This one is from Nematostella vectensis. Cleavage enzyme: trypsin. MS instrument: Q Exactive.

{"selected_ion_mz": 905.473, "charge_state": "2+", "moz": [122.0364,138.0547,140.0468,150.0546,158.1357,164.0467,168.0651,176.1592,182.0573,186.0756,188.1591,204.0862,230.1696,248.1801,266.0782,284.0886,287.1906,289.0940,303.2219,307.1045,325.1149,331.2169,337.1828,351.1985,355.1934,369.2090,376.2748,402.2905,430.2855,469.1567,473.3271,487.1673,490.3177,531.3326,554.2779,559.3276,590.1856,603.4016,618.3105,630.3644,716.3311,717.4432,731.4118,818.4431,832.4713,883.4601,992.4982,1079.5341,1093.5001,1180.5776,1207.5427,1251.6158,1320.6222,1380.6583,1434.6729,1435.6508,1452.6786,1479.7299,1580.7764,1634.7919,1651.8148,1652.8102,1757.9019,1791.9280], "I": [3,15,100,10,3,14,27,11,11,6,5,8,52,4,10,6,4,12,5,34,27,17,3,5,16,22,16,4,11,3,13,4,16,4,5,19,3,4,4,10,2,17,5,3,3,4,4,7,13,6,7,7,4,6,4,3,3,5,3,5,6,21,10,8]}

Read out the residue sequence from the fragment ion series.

Taking the precursor at m/z 905.473 with its charge of 2+, we get a neutral mass of 1808.931 Da.

y ladder, starting at 19.018 for water plus a proton, read from the C-terminus:
y1 376.2748: +357.2570 = K(+229.16)
y2 490.3177: +114.0429 = N
y3 603.4016: +113.0839 = L/I
y4 717.4432: +114.0416 = N
y5 832.4713: +115.0281 = D
y6 992.4982: +160.0269 = C(+57.02)
y7 1079.5341: +87.0359 = S
y8 1180.5776: +101.0435 = T
y9 1251.6158: +71.0382 = A
y10 1380.6583: +129.0425 = E
y11 1479.7299: +99.0716 = V
MH+ exceeds the last y ion by 330.21, corresponding to T with the terminal +229.16

Here is the b series, read from the N-terminus and starting from a proton (1.007):
b1 331.2169: +330.2096 = T with the terminal +229.16
b2 430.2855: +99.0686 = V
b3 559.3276: +129.0421 = E
b4 630.3644: +71.0368 = A
b5 731.4118: +101.0474 = T
b6 818.4431: +87.0313 = S
b8 1093.5001: +275.0570 = a gap that could be C(+57.02) + D
b9 1207.5427: +114.0426 = N
b10 1320.6222: +113.0795 = L/I
b11 1434.6729: +114.0507 = N
Last b -> MH+ - H2O (whole peptide): 357.26 = K(+229.16)

Assigned peptide [+229.1629]-TVEATSC[+57.0215]DNINK[+229.1629], theoretical mass 1808.934 Da. Telling L from I takes more than these masses.

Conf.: very strong
Ions assigned: tag ion = 230.1696 | b3 = 559.3276 | b1 = 331.2169 | y4 = 717.4432 | y1 = 376.2748 | y2 = 490.3177 | b8 = 1093.5001 | b2 = 430.2855 | b4 = 630.3644 | y7 = 1079.5341 | y9 = 1251.6158 | b9 = 1207.5427 | y8 = 1180.5776 | y10 = 1380.6583 | b5 = 731.4118 | a1 = 303.2219 | y11 = 1479.7299 | y3 = 603.4016 | b10 = 1320.6222 | a2 = 402.2905 | y6 = 992.4982 | a3 = 531.3326 | b11 = 1434.6729 | y5 = 832.4713 | b6 = 818.4431